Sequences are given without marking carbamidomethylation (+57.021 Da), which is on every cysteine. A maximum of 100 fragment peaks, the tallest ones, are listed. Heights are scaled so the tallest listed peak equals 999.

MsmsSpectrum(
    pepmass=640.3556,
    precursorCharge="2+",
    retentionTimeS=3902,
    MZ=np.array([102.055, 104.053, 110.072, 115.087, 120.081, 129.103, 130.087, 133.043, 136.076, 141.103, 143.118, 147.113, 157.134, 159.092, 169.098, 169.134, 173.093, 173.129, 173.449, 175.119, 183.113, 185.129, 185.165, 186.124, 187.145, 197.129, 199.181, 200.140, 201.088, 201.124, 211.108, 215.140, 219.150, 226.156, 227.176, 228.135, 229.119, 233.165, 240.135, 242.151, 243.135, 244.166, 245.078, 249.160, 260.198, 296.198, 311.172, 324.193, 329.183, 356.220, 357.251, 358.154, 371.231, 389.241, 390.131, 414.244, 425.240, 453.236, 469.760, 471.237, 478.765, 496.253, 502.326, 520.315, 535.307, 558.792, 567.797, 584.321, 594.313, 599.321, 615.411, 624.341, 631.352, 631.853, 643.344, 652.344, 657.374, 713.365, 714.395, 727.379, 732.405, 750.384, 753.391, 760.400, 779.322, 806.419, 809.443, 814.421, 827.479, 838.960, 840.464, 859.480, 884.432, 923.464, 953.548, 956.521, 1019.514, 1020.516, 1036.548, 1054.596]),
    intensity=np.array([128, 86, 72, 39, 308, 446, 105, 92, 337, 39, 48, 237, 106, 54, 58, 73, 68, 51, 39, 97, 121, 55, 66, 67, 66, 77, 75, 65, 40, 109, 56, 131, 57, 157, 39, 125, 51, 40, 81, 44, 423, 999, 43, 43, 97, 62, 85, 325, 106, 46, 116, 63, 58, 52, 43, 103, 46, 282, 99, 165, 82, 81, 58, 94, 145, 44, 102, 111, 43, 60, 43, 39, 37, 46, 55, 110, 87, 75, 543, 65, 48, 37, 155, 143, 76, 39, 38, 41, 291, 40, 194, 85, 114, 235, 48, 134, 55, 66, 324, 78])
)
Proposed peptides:
- (pyro)-QVLELGHYLPK	99%
Calculated monoisotopic mass: 1278.6972 Da
Error: -0.4 ppm
Explained intensity: 60%
Backbone bonds with an ion: 9 of 10
Residues whose order the peaks leave open: Q1-V2
Peak annotations: 244.166: y2; 714.395: y6; 129.103: y1-H2O; 243.135: internal-LE; 136.076: imm(Y); 324.193: b3; 1036.548: b9; 827.479: y7; 453.236: b4; 147.113: y1; 923.464: b8; 471.237: internal-LGHY; 226.156: y2-H2O; 535.307: y9++; 760.400: b7; 956.521: y8; 215.140: internal-LE-CO; 102.055: imm(E); 183.113: a2; 357.251: y3; 130.087: y1-NH3; 414.244: y7++; 469.760: y8-H2O++; 520.315: y4; 657.374: y5; 478.765: y8++; 110.072: imm(H); 1020.516: b9-NH3 M+1; 358.154: internal-GHY; 296.198: a3; 211.108: b2; 1019.514: b9-NH3; 732.405: a7; 425.240: a4; 356.220: internal-LEL; 631.853: parent-H2O++ M+1; 558.792: b10-NH3++; 631.352: parent-H2O++

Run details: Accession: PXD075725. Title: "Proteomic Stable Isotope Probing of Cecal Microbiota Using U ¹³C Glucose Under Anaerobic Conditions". The sample: organism: mouse cecal microbiota; treatment: 100% U-13C glucose labelling; medium: deoxygenated M9 medium with 0.3 g/L sodium thioglycolate; setting: anaerobic incubation. Proteins were digested with trypsin. Instrument and fragmentation method: Orbitrap Fusion Lumos, HCD.